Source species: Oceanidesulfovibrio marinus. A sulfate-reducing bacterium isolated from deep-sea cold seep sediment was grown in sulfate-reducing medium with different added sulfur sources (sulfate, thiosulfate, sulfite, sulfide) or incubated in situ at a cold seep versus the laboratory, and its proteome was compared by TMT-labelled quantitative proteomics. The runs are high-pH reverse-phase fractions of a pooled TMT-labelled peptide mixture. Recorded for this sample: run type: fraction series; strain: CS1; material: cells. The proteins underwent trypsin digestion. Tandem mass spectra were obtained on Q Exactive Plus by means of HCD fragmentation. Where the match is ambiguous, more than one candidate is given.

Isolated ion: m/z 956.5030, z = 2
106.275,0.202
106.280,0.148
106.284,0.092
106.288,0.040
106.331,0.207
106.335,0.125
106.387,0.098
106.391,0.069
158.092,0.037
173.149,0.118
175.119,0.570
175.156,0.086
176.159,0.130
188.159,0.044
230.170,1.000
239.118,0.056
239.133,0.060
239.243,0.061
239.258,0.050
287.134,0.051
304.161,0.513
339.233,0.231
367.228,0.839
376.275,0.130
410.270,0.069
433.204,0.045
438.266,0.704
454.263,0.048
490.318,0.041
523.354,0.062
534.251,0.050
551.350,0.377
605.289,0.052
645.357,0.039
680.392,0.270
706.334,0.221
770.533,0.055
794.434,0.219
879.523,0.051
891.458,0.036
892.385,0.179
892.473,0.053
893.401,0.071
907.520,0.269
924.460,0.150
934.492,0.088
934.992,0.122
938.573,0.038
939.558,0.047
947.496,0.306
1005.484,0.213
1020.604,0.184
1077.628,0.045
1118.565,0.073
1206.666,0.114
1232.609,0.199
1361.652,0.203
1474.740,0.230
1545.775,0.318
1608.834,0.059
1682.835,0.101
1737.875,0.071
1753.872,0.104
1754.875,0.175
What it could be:
* [TMT6plex]-HAIENILGETATEER (confident)
PTMs: a TMT 6/10/11-plex tag on the N-terminus
Elemental formula: C78[13C]4H135N22[15N]O29
Theoretical neutral mass: 1910.9901 Da
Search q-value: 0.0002
Observed mass: 1910.991 Da
Assigned peaks: y1-17 158.092; y1 175.119; intact tag 230.170; y2-17 287.134; y2 304.161; a1 339.233; b1 367.228; a2 410.270; y3 433.204; b2 438.266; a3 523.354; y4 534.251; b3 551.350; y5 605.289; b10-18^2 645.357; b4 680.392; y6 706.334; b5 794.434; a6 879.523; b6 907.520; prec-18^2 947.496; y9 1005.484; b7 1020.604; b8 1077.628; y10 1118.565; b9 1206.666; y11 1232.609; y12 1361.652; y13 1474.740; y14 1545.775; b13 1608.834; b14 1737.875